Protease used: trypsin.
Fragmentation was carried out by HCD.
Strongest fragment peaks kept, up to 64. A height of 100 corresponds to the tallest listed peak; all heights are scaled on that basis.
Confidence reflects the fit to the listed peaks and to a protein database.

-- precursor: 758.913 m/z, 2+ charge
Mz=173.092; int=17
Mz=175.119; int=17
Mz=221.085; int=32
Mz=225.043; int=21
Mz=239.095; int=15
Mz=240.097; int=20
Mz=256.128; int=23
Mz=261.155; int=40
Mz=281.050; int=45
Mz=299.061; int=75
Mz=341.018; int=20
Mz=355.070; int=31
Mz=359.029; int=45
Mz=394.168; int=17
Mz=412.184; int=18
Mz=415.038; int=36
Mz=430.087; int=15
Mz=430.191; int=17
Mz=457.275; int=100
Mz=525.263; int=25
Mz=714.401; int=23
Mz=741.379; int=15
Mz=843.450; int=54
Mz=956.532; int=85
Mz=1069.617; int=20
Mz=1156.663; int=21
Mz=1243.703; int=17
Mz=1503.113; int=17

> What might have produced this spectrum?
ATTSSILEEKPVNK
Assignment confidence: 99%

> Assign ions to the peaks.
  457.28 y4
  956.53 y8
  843.45 y7
  261.16 y2
  714.40 y6
  256.13 b3-H2O
  1156.66 y10
  1069.62 y9
  430.19 b5-H2O
  173.09 b2
  1243.70 y11

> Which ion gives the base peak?
The peak at m/z 457.275 comes from y4, that is, the last 4 residues (PVNK), charge 1+.

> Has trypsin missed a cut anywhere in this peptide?
No.

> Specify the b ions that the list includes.
b2.